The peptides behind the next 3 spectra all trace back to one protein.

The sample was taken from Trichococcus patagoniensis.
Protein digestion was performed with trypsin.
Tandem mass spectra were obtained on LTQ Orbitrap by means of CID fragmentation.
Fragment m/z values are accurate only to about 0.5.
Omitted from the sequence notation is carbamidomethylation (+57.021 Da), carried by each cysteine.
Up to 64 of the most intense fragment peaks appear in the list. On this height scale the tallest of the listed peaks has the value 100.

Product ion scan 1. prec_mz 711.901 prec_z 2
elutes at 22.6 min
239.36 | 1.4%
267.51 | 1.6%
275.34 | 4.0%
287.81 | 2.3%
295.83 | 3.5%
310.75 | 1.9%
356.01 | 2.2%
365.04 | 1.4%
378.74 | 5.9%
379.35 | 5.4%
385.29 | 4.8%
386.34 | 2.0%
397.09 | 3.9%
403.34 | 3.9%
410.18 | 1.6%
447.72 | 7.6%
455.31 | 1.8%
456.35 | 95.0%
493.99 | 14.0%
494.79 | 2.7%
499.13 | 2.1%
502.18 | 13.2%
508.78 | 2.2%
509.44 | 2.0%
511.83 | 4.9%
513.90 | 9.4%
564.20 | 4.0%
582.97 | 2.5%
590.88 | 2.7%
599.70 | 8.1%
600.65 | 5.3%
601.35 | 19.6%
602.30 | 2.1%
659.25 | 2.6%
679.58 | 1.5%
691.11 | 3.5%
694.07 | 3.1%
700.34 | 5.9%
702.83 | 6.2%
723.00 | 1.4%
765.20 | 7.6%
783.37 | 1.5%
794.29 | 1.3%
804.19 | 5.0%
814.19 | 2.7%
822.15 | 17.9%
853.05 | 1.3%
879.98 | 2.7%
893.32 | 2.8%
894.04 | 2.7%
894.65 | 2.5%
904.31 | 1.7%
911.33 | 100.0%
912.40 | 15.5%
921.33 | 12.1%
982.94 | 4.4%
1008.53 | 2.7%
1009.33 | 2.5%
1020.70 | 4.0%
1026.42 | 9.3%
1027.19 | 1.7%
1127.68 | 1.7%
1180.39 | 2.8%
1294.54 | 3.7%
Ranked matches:
1) [-17.0265]-QLATDPNVVVQKK (confidence 0.99)
Fragment annotation:
239.36 | 1.4% [unknown]
267.51 | 1.6% [unknown]
275.34 | 4.0% [unknown]
287.81 | 2.3% [unknown]
295.83 | 3.5% [unknown]
310.75 | 1.9% [unknown]
356.01 | 2.2% [unknown]
365.04 | 1.4% [unknown]
378.74 | 5.9% [unknown]
379.35 | 5.4% [unknown]
385.29 | 4.8% [unknown]
386.34 | 2.0% [unknown]
397.09 | 3.9% [b4]
403.34 | 3.9% [unknown]
410.18 | 1.6% [unknown]
447.72 | 7.6% [unknown]
455.31 | 1.8% [unknown]
456.35 | 95.0% [y8^2]
493.99 | 14.0% [b5-H2O]
494.79 | 2.7% [unknown]
499.13 | 2.1% [unknown]
502.18 | 13.2% [y4]
508.78 | 2.2% [unknown]
509.44 | 2.0% [unknown]
511.83 | 4.9% [unknown]
513.90 | 9.4% [y9^2]
564.20 | 4.0% [y10^2]
582.97 | 2.5% [unknown]
590.88 | 2.7% [unknown]
599.70 | 8.1% [y11^2]
600.65 | 5.3% [unknown]
601.35 | 19.6% [y5]
602.30 | 2.1% [y5+i]
659.25 | 2.6% [unknown]
679.58 | 1.5% [unknown]
691.11 | 3.5% [unknown]
694.07 | 3.1% [unknown]
700.34 | 5.9% [y6]
702.83 | 6.2% [p-H2O^2]
723.00 | 1.4% [unknown]
765.20 | 7.6% [unknown]
783.37 | 1.5% [unknown]
794.29 | 1.3% [unknown]
804.19 | 5.0% [b8-H2O]
814.19 | 2.7% [unknown]
822.15 | 17.9% [b8]
853.05 | 1.3% [unknown]
879.98 | 2.7% [unknown]
893.32 | 2.8% [unknown]
894.04 | 2.7% [unknown]
894.65 | 2.5% [unknown]
904.31 | 1.7% [unknown]
911.33 | 100.0% [y8]
912.40 | 15.5% [y8+i]
921.33 | 12.1% [b9]
982.94 | 4.4% [unknown]
1008.53 | 2.7% [y9-H2O]
1009.33 | 2.5% [unknown]
1020.70 | 4.0% [unknown]
1026.42 | 9.3% [y9]
1027.19 | 1.7% [unknown]
1127.68 | 1.7% [unknown]
1180.39 | 2.8% [y11-H2O]
1294.54 | 3.7% [y12-NH3]

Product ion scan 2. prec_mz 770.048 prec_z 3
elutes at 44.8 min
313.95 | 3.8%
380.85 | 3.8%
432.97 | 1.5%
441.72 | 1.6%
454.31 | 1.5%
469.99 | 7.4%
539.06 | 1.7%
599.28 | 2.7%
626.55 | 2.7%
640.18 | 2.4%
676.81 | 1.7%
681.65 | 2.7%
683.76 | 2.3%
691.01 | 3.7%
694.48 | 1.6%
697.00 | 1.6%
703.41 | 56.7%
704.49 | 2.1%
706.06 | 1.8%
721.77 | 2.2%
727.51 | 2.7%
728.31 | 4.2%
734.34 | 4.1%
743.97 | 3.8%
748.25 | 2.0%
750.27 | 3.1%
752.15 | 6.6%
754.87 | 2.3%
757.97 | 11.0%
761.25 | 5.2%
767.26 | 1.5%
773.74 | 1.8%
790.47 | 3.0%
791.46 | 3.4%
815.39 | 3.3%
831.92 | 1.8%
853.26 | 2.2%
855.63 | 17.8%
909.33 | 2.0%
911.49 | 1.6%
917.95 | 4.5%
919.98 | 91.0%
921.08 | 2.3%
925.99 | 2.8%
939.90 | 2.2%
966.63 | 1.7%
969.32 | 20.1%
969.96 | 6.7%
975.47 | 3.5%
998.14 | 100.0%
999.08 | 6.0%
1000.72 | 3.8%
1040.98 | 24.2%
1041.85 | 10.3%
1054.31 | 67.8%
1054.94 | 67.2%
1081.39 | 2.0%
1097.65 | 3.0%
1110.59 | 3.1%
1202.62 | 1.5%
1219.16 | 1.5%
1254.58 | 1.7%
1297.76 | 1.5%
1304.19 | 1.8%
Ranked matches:
1) AELGVEEITFSLVGDDDEKNK (confidence 0.99)
Fragment annotation:
313.95 | 3.8% [b3]
380.85 | 3.8% [unknown]
432.97 | 1.5% [unknown]
441.72 | 1.6% [unknown]
454.31 | 1.5% [unknown]
469.99 | 7.4% [b5]
539.06 | 1.7% [unknown]
599.28 | 2.7% [b6]
626.55 | 2.7% [unknown]
640.18 | 2.4% [unknown]
676.81 | 1.7% [unknown]
681.65 | 2.7% [unknown]
683.76 | 2.3% [y12^2]
691.01 | 3.7% [unknown]
694.48 | 1.6% [unknown]
697.00 | 1.6% [unknown]
703.41 | 56.7% [y19^3]
704.49 | 2.1% [unknown]
706.06 | 1.8% [unknown]
721.77 | 2.2% [unknown]
727.51 | 2.7% [unknown]
728.31 | 4.2% [b7]
734.34 | 4.1% [y13^2]
743.97 | 3.8% [unknown]
748.25 | 2.0% [unknown]
750.27 | 3.1% [unknown]
752.15 | 6.6% [unknown]
754.87 | 2.3% [unknown]
757.97 | 11.0% [unknown]
761.25 | 5.2% [unknown]
767.26 | 1.5% [unknown]
773.74 | 1.8% [unknown]
790.47 | 3.0% [unknown]
791.46 | 3.4% [unknown]
815.39 | 3.3% [unknown]
831.92 | 1.8% [unknown]
853.26 | 2.2% [unknown]
855.63 | 17.8% [y15^2]
909.33 | 2.0% [unknown]
911.49 | 1.6% [unknown]
917.95 | 4.5% [unknown]
919.98 | 91.0% [y16^2 or y8]
921.08 | 2.3% [unknown]
925.99 | 2.8% [unknown]
939.90 | 2.2% [unknown]
966.63 | 1.7% [unknown]
969.32 | 20.1% [y17^2]
969.96 | 6.7% [unknown]
975.47 | 3.5% [unknown]
998.14 | 100.0% [y18^2]
999.08 | 6.0% [unknown]
1000.72 | 3.8% [unknown]
1040.98 | 24.2% [unknown]
1041.85 | 10.3% [unknown]
1054.31 | 67.8% [y19^2]
1054.94 | 67.2% [unknown]
1081.39 | 2.0% [b20^2]
1097.65 | 3.0% [unknown]
1110.59 | 3.1% [unknown]
1202.62 | 1.5% [unknown]
1219.16 | 1.5% [unknown]
1254.58 | 1.7% [unknown]
1297.76 | 1.5% [unknown]
1304.19 | 1.8% [unknown]

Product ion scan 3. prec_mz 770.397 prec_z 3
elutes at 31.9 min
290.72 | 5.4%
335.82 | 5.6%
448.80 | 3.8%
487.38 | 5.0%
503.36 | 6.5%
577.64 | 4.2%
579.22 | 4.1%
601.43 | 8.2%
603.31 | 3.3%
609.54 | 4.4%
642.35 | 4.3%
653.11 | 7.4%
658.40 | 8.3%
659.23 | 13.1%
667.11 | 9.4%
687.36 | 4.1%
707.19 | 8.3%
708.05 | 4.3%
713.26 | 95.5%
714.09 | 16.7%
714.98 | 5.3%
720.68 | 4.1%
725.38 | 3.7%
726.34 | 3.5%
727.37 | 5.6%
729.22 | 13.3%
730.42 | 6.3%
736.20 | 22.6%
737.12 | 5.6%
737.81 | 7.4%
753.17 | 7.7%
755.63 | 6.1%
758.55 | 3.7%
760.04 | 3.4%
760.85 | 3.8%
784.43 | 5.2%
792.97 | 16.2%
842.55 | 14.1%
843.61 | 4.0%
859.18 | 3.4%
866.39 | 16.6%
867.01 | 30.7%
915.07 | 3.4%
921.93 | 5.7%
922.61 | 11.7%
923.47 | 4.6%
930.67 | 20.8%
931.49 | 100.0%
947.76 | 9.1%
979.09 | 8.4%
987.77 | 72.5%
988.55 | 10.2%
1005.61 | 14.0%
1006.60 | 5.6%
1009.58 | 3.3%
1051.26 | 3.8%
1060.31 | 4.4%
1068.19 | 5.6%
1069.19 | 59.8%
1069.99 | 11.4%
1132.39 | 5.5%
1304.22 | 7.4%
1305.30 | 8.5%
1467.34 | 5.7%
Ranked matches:
1) TAYIEFNHDNVYLQNAKLR (confidence 0.99)
Fragment annotation:
290.72 | 5.4% [unknown]
335.82 | 5.6% [unknown]
448.80 | 3.8% [unknown]
487.38 | 5.0% [y4]
503.36 | 6.5% [y8^2]
577.64 | 4.2% [unknown]
579.22 | 4.1% [unknown]
601.43 | 8.2% [y5]
603.31 | 3.3% [b10^2]
609.54 | 4.4% [unknown]
642.35 | 4.3% [unknown]
653.11 | 7.4% [unknown]
658.40 | 8.3% [y11-H2O^2]
659.23 | 13.1% [unknown]
667.11 | 9.4% [y11^2]
687.36 | 4.1% [unknown]
707.19 | 8.3% [unknown]
708.05 | 4.3% [unknown]
713.26 | 95.5% [y17^3]
714.09 | 16.7% [unknown]
714.98 | 5.3% [unknown]
720.68 | 4.1% [unknown]
725.38 | 3.7% [b6]
726.34 | 3.5% [unknown]
727.37 | 5.6% [unknown]
729.22 | 13.3% [y6]
730.42 | 6.3% [unknown]
736.20 | 22.6% [y12^2]
737.12 | 5.6% [unknown]
737.81 | 7.4% [unknown]
753.17 | 7.7% [unknown]
755.63 | 6.1% [unknown]
758.55 | 3.7% [unknown]
760.04 | 3.4% [unknown]
760.85 | 3.8% [unknown]
784.43 | 5.2% [unknown]
792.97 | 16.2% [y13^2]
842.55 | 14.1% [y7]
843.61 | 4.0% [y7+i]
859.18 | 3.4% [unknown]
866.39 | 16.6% [y14^2]
867.01 | 30.7% [unknown]
915.07 | 3.4% [unknown]
921.93 | 5.7% [unknown]
922.61 | 11.7% [unknown]
923.47 | 4.6% [unknown]
930.67 | 20.8% [unknown]
931.49 | 100.0% [unknown]
947.76 | 9.1% [b16^2]
979.09 | 8.4% [unknown]
987.77 | 72.5% [y16^2]
988.55 | 10.2% [unknown]
1005.61 | 14.0% [y8]
1006.60 | 5.6% [y8+i]
1009.58 | 3.3% [unknown]
1051.26 | 3.8% [unknown]
1060.31 | 4.4% [unknown]
1068.19 | 5.6% [b18^2]
1069.19 | 59.8% [y17^2]
1069.99 | 11.4% [unknown]
1132.39 | 5.5% [unknown]
1304.22 | 7.4% [unknown]
1305.30 | 8.5% [unknown]
1467.34 | 5.7% [unknown]

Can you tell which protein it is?
Peptide/nickel transport system substrate-binding protein/oligopeptide transport system substrate-binding protein (C8U37_10839, A0A2T5IKX0).

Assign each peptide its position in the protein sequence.
QLATDPNVVVQKK (283-295), TAYIEFNHDNVYLQNAKLR (298-316), AELGVEEITFSLVGDDDEKNK (382-402).

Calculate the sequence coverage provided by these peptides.
They account for 53 of the protein's 549 residues (10%).